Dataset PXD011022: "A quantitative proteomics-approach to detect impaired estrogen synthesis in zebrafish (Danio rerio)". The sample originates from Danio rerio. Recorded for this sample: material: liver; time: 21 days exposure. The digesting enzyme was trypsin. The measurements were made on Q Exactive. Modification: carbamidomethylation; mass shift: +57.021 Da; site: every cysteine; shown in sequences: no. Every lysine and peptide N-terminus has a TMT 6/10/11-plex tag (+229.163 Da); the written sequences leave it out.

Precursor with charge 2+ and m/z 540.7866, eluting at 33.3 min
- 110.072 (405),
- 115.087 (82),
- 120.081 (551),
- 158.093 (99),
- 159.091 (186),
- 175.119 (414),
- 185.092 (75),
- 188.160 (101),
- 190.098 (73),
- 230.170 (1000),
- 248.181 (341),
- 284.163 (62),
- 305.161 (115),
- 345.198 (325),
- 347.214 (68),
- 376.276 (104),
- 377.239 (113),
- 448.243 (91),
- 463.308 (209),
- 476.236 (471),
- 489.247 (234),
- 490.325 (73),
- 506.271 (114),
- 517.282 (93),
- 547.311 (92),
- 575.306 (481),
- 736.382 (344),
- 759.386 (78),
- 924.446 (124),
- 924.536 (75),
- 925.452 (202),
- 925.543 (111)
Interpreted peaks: y1 at 175.119; y4 at 506.271; y6 at 736.382; b1 at 345.198; b2 at 476.236; b3 at 575.306; b5 at 759.386; y1-NH3 at 158.093; y2-NH3 at 305.161; y4-NH3 at 489.247; a2 at 448.243; a3 at 547.311; int PS at 185.092; int VPS at 284.163; immonium F at 120.081; cleaved tag at 230.170
Leading candidate: DMVPSFR (very high, 98%)
Mods: only the fixed ones
Formula: C45[13C]4H78N11[15N]O13S
Mass error: -4.6 ppm
Explained intensity: 66%
Bonds covered: 5 of 6
Precursor neutral mass: 1079.559 Da